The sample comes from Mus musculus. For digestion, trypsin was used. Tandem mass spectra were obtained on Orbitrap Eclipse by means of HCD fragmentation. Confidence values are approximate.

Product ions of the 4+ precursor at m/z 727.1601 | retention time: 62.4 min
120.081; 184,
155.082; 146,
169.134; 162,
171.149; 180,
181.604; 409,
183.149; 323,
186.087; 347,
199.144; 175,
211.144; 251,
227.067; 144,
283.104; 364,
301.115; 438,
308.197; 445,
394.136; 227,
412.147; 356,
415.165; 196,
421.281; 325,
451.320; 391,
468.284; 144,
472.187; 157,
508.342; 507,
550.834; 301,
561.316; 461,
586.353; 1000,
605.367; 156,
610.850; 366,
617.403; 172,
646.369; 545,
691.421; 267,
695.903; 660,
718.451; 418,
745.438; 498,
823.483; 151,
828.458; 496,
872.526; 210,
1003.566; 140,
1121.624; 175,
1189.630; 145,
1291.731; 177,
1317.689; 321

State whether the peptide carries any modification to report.
Yes, the following: a TMTpro tag on K27.

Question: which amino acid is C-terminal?
Lysine (K).

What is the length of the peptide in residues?
27 residues.

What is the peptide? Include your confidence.
LPPLPVTPGMEGAGVVVAVGEGVGDRK(tmtpro)
Estimated confidence: 95%

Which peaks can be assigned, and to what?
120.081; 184 ?,
155.082; 146 int(PG),
169.134; 162 ?,
171.149; 180 int(VV-CO),
181.604; 409 ?,
183.149; 323 a2,
186.087; 347 int(GAG),
199.144; 175 int(VV),
211.144; 251 b2,
227.067; 144 ?,
283.104; 364 ?,
301.115; 438 ?,
308.197; 445 b3,
394.136; 227 ?,
412.147; 356 ?,
415.165; 196 int(PGME),
421.281; 325 b4,
451.320; 391 y1,
468.284; 144 y6++,
472.187; 157 int(PGMEG),
508.342; 507 ?,
550.834; 301 ?,
561.316; 461 y8++,
586.353; 1000 ?,
605.367; 156 int(PPLPVT),
610.850; 366 y9++,
617.403; 172 b6,
646.369; 545 y10++,
691.421; 267 ?,
695.903; 660 y11++,
718.451; 418 b7,
745.438; 498 y12++,
823.483; 151 y14++,
828.458; 496 ?,
872.526; 210 b9,
1003.566; 140 b10,
1121.624; 175 y8,
1189.630; 145 b12,
1291.731; 177 y10,
1317.689; 321 b14